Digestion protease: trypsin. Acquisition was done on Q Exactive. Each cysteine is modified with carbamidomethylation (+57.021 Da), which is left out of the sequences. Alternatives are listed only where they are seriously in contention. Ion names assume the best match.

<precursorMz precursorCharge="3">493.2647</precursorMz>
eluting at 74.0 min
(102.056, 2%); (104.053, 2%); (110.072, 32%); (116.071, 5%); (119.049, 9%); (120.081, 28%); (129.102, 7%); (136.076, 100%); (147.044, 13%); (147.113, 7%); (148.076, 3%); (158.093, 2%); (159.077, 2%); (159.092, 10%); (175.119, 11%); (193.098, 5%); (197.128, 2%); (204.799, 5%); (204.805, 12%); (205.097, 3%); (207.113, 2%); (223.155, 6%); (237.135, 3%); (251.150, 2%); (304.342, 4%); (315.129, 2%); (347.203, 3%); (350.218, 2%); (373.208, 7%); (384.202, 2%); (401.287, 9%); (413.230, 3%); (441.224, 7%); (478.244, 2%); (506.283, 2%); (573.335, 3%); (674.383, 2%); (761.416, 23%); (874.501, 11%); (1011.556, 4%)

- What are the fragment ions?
  175.119 -> y1 | 401.287 -> y3 | 573.335 -> y5 | 674.383 -> y6 | 761.416 -> y7 | 874.501 -> y8 | 1011.556 -> y9 | 506.283 -> y9++ | 158.093 -> y1-NH3 | 193.098 -> a2 | 159.077 -> internal TG | 205.097 -> internal GF | 223.155 -> internal HI-CO | 237.135 -> internal VH | 251.150 -> internal HI | 350.218 -> internal VHI | 384.202 -> internal FVH | 441.224 -> internal GFVH | 110.072 -> H immonium | 120.081 -> F immonium | 136.076 -> Y immonium

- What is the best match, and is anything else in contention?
  YGFVHISTGDILR
Match confidence: firm